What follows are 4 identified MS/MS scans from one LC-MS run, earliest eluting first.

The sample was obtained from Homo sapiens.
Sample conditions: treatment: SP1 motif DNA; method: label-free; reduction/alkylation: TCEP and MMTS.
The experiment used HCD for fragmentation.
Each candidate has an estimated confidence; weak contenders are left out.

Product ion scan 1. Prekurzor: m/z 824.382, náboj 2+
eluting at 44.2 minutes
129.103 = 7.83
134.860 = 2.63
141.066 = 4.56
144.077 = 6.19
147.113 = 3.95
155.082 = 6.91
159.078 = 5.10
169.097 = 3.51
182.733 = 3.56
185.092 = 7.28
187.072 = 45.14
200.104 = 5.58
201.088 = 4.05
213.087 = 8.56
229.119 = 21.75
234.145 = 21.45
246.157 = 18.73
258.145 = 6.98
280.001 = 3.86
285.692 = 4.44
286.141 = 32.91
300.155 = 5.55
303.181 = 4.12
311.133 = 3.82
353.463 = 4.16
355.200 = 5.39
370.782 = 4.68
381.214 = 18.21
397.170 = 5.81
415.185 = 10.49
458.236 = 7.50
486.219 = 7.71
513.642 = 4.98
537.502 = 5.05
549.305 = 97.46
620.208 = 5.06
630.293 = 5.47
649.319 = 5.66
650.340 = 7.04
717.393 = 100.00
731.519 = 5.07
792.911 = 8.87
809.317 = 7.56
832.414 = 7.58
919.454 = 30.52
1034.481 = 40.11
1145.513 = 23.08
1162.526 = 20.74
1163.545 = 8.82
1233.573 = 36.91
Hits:
1) GEVEAQDSDPAPAFSK, 0.99
Backbone bonds with an ion: 12 of 15
Observed mass: 1646.749 Da
Fragment assignments:
mz,ion
129.10,y1-H2O+
147.11,y1+
159.08,a2+
169.10,internal PA
185.09,internal DP-CO
187.07,b2+
200.10,internal AQ
201.09,internal EA
213.09,internal DP
229.12,internal EV
234.15,y2+
258.15,a3+
286.14,b3+
300.16,internal VEA
381.21,y3+
397.17,b4-H2O+
415.19,b4+
486.22,b5+
549.31,y5+
717.39,y7+
832.41,y8+
919.45,y9+
1034.48,y10+
1145.51,y11-NH3+
1162.53,y11+
1233.57,y12+

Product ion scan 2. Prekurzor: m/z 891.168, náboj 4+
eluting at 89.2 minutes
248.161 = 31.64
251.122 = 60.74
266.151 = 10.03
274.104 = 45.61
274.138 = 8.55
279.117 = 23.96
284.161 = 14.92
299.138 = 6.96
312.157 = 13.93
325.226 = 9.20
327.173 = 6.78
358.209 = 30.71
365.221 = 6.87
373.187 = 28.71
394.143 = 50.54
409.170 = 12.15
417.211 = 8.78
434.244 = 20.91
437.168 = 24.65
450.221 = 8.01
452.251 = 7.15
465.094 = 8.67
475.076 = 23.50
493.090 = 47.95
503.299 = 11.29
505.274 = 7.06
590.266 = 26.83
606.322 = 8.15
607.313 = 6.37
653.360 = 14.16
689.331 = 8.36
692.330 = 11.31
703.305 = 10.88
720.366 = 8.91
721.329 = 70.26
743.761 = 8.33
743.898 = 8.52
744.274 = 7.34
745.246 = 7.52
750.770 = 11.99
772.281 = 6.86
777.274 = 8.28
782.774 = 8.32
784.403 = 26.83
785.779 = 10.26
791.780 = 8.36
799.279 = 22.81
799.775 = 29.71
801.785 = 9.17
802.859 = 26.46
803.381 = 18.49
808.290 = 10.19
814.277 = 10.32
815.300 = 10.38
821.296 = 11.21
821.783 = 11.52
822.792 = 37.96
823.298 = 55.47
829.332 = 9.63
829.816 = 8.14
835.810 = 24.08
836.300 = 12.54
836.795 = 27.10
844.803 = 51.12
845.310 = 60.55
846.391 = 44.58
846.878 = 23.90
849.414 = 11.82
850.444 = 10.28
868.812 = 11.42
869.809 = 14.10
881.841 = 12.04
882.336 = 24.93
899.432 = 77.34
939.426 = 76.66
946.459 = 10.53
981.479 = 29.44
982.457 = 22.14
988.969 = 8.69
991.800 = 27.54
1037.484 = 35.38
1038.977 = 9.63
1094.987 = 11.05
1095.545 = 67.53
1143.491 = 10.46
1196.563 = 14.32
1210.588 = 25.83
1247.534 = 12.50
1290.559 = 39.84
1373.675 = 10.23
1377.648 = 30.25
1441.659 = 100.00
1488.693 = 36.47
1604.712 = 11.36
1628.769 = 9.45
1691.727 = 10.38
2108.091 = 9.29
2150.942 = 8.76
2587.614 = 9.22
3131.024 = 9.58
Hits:
1) MFDPVPVKQEAMDPVSVSYPSNYMESM[+15.9949]KPNK, 0.85
Backbone bonds with an ion: 13 of 30
Observed mass: 3560.643 Da
Fragment assignments:
mz,ion
251.12,a2+
266.15,internal PVS-H2O
274.14,internal SVS
279.12,b2+
284.16,internal PVS
299.14,internal PSN
312.16,internal DPV
325.23,internal PVK
358.21,y3+
394.14,b3+
590.27,b5+
653.36,internal PVKQEA
689.33,y12-CH4SO++
720.37,y6+
721.33,y12++
802.86,y13++
849.41,y7+
939.43,y16++
988.97,y17++
1037.48,y18++
1094.99,y19++
1373.68,b12+
1377.65,y12-CH4SO+
1441.66,y12+
1488.69,b13+
1604.71,y13+
1691.73,y14+

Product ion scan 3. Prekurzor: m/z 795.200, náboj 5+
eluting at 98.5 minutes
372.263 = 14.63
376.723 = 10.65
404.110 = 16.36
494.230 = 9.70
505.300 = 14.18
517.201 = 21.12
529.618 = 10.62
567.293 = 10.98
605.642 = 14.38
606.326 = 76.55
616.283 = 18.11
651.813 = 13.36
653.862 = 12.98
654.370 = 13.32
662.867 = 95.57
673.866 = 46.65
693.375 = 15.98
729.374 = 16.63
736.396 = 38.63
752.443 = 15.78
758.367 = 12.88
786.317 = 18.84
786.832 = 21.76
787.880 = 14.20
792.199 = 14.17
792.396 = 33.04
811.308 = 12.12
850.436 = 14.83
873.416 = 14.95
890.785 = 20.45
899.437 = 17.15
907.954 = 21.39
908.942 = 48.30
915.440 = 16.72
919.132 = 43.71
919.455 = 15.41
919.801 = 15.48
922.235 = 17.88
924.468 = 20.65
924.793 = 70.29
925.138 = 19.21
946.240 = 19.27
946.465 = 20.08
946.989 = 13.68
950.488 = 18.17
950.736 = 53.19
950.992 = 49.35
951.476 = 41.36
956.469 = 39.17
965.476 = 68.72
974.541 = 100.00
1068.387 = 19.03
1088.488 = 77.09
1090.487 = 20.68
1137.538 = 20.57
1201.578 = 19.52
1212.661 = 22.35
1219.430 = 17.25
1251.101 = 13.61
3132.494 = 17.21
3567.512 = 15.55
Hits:
1) [+42.0106]-MDDLKINTDITGAKEELLDDNNFISDKESGVHKPK, 0.90
Backbone bonds with an ion: 16 of 34
Observed mass: 3970.964 Da
Fragment assignments:
mz,ion
372.26,y3+
376.72,y7++
404.11,b3+
505.30,y9++
517.20,b4+
567.29,y15+++
605.64,y16+++
606.33,y11++
651.81,b11++
653.86,y12-H2O++
654.37,y12-H2O++ M+1
662.87,y12++
736.40,y13++
752.44,y7+
758.37,b6+
850.44,y15++
890.79,y24+++
899.44,y16-NH3++
907.95,y16++
908.94,b16++
924.47,y25+++
956.47,b17-H2O++
965.48,b17++
1088.49,b9+
1201.58,b10+
1251.10,b22++

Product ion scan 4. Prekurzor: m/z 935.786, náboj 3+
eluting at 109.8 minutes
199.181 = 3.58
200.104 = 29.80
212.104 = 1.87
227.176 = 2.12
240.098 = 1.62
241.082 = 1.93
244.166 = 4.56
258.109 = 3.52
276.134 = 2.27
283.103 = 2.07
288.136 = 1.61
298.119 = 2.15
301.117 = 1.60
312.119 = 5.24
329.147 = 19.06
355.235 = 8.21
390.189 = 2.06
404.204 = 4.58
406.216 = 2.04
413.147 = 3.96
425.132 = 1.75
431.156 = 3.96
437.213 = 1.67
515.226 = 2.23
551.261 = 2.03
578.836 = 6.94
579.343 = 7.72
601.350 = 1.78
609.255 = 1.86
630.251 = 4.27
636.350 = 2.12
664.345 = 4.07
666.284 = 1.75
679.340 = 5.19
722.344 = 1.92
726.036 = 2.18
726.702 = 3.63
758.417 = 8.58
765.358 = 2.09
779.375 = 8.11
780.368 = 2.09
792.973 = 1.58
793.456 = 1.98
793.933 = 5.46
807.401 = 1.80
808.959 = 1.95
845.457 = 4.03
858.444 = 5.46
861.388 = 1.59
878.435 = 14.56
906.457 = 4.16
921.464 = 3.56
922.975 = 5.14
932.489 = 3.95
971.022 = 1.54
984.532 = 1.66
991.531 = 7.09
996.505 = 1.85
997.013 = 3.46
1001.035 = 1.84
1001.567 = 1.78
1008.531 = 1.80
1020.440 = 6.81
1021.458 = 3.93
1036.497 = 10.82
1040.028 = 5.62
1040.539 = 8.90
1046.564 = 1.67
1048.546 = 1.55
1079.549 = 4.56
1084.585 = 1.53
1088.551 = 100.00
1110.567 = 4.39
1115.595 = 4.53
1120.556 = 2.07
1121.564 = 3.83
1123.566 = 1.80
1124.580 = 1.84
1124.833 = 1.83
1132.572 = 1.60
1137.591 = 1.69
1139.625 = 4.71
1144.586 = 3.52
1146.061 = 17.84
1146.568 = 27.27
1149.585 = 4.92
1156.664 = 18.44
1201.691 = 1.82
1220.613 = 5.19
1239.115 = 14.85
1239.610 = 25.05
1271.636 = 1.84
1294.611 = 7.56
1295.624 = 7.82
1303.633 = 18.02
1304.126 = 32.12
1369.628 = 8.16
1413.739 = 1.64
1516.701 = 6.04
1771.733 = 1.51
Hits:
1) AQEWDPSFEEALMDNPSLAFVRPR, 0.99
Backbone bonds with an ion: 12 of 23
Observed mass: 2804.336 Da
Fragment assignments:
mz,ion
200.10,b2+
212.10,internal NP
240.10,internal QE-H2O
258.11,internal QE
312.12,b3-NH3+
329.15,b3+
413.15,internal EWD-H2O
431.16,internal EWD
515.23,b4+
578.84,y10++
579.34,y10++ M+1
630.25,b5+
636.35,y11++
758.42,y13++
793.93,y14++
858.44,y15++
922.98,y16++
996.51,y17++
997.01,y17++ M+1
1040.03,y18++
1079.55,y19-H2O++
1088.55,y19++
1139.63,y10-NH3+
1146.06,y20++
1146.57,y20++ M+1
1156.66,y10+
1239.12,y21++
1239.61,y21++ M+1
1294.61,y22-H2O++
1303.63,y22++
1304.13,y22++ M+1